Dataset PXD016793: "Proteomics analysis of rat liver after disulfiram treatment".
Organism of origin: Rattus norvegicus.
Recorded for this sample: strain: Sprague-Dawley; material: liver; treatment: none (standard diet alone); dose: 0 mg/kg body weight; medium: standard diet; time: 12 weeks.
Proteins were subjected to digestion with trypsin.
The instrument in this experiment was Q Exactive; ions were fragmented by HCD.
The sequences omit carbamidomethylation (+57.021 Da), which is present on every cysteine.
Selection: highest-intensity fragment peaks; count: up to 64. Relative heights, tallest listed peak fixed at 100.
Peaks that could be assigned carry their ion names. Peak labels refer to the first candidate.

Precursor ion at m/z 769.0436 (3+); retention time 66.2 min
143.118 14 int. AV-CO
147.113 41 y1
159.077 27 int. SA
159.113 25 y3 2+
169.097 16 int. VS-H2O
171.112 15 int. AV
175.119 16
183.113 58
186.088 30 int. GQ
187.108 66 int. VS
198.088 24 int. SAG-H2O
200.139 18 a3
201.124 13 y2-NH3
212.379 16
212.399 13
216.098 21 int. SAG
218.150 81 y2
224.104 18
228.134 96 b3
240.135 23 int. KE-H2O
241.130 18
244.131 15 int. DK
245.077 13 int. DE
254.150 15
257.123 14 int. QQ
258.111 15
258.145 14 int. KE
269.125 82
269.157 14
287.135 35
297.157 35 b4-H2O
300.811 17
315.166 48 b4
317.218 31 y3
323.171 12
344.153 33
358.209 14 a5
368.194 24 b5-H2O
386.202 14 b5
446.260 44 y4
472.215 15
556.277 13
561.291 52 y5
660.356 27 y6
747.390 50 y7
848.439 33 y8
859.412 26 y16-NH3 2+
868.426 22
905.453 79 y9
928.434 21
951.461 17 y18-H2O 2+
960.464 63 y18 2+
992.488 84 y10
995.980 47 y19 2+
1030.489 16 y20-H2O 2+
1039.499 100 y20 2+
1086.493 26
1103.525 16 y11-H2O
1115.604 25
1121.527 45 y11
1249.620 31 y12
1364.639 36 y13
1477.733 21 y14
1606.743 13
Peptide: GAVSAGQQELDKESGTSVDEVAK
Conf.: 0.99
Mods: none
Formula: C94H157N27O40
Calculated mass: 2304.1081 Da
Precursor neutral mass: 2304.109 Da
Residues whose order the peaks leave open: G1-V3, G6-E9